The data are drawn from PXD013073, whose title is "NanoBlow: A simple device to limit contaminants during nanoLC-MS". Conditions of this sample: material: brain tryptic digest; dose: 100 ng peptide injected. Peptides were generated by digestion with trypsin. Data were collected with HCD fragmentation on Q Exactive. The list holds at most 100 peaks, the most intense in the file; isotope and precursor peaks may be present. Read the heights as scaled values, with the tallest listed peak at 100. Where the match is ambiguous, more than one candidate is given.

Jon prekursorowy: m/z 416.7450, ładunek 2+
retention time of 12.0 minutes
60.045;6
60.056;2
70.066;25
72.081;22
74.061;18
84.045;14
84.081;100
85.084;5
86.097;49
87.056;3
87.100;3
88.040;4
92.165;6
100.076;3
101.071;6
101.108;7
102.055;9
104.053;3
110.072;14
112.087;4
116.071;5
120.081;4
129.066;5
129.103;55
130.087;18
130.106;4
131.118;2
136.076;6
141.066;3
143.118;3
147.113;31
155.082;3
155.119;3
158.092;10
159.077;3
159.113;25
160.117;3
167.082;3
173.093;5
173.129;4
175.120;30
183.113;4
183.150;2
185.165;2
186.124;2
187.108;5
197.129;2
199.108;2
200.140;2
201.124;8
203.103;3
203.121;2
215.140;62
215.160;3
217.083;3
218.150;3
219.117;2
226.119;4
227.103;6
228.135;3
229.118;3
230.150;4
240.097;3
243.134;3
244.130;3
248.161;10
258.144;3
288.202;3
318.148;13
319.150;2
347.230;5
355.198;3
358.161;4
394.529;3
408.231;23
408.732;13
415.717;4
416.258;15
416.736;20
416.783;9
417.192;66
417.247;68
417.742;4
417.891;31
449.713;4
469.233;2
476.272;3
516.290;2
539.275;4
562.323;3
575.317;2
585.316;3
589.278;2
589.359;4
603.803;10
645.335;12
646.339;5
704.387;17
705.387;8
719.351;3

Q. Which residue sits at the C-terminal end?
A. It is lysine (K).

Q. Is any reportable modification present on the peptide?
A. No modification to report.

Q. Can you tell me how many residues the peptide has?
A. A total of 7 residues.

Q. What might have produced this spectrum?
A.
1. KDIEVTK (99%)

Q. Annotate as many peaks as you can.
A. 72.081 (imm(V)) | 74.061 (imm(T)) | 84.045 (imm(E-18)) | 84.081 (imm(K-17)) | 85.084 (imm(K-17) 13C) | 86.097 (imm(L/I)) | 87.100 (imm(L/I) 13C) | 88.040 (imm(D)) | 101.108 (a(1)) | 102.055 (imm(E)) | 129.103 (y(1)-18) | 130.087 (y(1)-17) | 130.106 (y(1)-18 13C) | 147.113 (y(1)) | 226.119 (b(2)-18) | 227.103 (b(2)-17) | 230.150 (y(2)-18) | 244.130 (b(2)) | 248.161 (y(2)) | 347.230 (y(3)) | 358.161 (internal DIE) | 408.231 (parent-17^2) | 408.732 (parent-17^2 13C) | 469.233 (b(4)-17) | 476.272 (y(4)) | 589.359 (y(5)) | 704.387 (y(6)) | 705.387 (y(6) 13C)